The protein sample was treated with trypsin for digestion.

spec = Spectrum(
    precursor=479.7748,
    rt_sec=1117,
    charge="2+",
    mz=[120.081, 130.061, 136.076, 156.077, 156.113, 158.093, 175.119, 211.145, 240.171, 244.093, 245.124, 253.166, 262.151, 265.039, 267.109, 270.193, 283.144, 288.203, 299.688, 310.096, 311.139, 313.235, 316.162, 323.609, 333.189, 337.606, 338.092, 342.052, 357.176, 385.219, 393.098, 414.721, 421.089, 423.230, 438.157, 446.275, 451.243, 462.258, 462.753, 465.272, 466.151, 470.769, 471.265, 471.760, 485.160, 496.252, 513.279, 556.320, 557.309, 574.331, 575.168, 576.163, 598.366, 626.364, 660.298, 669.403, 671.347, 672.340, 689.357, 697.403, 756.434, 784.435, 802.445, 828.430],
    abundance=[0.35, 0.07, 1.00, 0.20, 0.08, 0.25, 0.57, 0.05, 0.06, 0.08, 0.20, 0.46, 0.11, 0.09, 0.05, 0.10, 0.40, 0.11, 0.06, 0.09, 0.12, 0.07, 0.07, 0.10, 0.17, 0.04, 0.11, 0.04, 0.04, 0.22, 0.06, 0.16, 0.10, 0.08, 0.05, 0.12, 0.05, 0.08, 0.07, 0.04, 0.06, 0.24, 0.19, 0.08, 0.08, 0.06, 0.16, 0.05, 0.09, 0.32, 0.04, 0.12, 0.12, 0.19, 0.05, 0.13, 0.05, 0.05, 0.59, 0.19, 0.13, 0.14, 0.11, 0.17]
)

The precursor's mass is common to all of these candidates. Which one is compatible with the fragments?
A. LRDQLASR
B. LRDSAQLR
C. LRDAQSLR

Choice A, LRDQLASR. Match counts for b and y ions: 13 for A, 9 for B and 9 for C.

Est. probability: 99%
Annotation: y1 at 175.119 | y2 at 262.151 | y3 at 333.189 | y4 at 446.275 | y5 at 574.331 | y6 at 689.357 | y7++ at 423.230 | b2 at 270.193 | b3 at 385.219 | b4 at 513.279 | b5 at 626.364 | b6 at 697.403 | b7 at 784.435 | y1-NH3 at 158.093 | y2-NH3 at 245.124 | y3-NH3 at 316.162 | y5-H2O at 556.320 | y5-NH3 at 557.309 | y6-H2O at 671.347 | y6-NH3 at 672.340 | y7-NH3 at 828.430 | y7-NH3++ at 414.721 | b2-NH3 at 253.166 | b4-NH3 at 496.252 | a5 at 598.366 | a6 at 669.403 | a7 at 756.434 | precursor-H2O++ at 470.769 | precursor-NH3++ at 471.265 | int DQ at 244.093 | int DQL at 357.176